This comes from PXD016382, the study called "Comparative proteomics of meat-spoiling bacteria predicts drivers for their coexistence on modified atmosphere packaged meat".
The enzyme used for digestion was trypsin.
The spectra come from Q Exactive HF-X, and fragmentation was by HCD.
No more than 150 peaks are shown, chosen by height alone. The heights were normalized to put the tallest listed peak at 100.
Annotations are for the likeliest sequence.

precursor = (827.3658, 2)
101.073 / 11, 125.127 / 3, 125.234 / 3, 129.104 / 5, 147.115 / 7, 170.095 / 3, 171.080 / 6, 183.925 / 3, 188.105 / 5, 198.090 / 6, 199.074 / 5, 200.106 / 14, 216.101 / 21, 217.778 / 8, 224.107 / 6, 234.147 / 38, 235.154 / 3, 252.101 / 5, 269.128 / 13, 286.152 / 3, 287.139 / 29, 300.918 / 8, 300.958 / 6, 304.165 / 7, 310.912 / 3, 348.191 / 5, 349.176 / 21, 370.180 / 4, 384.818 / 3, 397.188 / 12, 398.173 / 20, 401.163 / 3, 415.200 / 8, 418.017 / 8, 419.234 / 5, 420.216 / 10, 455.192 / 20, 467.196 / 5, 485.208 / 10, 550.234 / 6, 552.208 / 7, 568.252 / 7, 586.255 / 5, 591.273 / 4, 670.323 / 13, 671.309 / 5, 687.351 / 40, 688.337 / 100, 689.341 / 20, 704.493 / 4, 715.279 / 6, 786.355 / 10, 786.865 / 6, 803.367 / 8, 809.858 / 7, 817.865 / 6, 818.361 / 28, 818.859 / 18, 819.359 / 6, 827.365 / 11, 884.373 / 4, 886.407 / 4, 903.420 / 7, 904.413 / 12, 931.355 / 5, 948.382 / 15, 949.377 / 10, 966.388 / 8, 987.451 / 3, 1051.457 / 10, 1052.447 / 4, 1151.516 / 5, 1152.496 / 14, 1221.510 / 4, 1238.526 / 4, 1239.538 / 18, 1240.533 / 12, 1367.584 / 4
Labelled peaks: a1 = 101.073; y1-H2O = 129.104; y1 = 147.115; a2 = 188.105; b2-H2O = 198.090; b2-NH3 = 199.074; internal-AQ = 200.106; b2 = 216.101; y2 = 234.147; b3-H2O = 269.128; b3 = 287.139; y3 = 349.176; b4-H2O = 397.188; b4-NH3 = 398.173; b4 = 415.200; y4 = 420.216; internal-PGNAN[Deamidated] = 455.192; b5-NH3 = 485.208; b6-NH3 = 586.255; y6 = 591.273; y7-H2O = 670.323; y7-NH3 = 671.309; y7 = 688.337; y7+i = 689.341; y8 = 803.367; precursor-H2O^2 = 818.361; precursor-H2O^2+i = 818.859; precursor-H2O^2+2i = 819.359; precursor^2 = 827.365; y9-H2O = 886.407; y9 = 904.413; b9-H2O = 948.382; b9-H2O+i = 949.377; b9 = 966.388; y10-CH4SO = 987.451; y10 = 1051.457; y11 = 1152.496; y12-H2O = 1221.510; y12 = 1239.538; y12+i = 1240.533; y13 = 1367.584
Candidate sequences:
1. QSAQSTM[Oxidation]TDPGNAN[Deamidated]SK (0.95)
Modified residues: oxidation on M7 and deamidation on N14; Calculated monoisotopic mass: 1652.6948 Da; Matched intensity: 72%; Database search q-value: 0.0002; Precursor neutral mass: 1652.717 Da; Order taken from the database: Q1-S2, G11-N12